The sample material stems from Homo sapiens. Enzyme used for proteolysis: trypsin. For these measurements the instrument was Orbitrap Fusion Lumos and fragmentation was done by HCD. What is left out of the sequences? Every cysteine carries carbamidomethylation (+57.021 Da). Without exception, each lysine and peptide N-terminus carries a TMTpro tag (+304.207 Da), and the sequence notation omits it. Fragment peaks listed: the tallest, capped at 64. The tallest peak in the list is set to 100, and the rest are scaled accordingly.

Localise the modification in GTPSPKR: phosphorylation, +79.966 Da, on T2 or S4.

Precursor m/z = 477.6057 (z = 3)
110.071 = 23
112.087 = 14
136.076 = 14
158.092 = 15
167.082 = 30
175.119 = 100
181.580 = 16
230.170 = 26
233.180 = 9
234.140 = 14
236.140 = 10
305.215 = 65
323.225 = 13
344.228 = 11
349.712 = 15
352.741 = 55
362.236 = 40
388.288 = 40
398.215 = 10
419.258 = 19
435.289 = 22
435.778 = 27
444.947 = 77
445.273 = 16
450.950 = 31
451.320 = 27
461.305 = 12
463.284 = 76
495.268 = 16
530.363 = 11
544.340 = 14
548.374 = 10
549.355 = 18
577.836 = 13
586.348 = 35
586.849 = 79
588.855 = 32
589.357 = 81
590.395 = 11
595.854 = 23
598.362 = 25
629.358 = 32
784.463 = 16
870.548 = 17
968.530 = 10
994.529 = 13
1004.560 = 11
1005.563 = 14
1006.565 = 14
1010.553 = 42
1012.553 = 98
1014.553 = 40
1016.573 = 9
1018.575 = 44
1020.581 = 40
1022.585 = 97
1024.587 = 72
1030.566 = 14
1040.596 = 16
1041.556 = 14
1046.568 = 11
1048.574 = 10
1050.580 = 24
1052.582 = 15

So it is S4: GTPS[Phospho]PKR. Localization to S4 is in line with b2 at 463.284 and y5 at 968.530; localization to T2 is not.

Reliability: fairly confident
Peaks accounted for:
175.12: y1
444.95: p-H3PO4+++
463.28: b2
305.22: intact tag
352.74: y3++
362.24: b1
629.36: b4-H3PO4
435.78: y5-H3PO4++
435.29: a2
870.55: y5-H3PO4
445.27: b2-H2O
158.09: y1-NH3
112.09: imm. R-NH3
344.23: y3-NH3++
590.40: y2-NH3
968.53: y5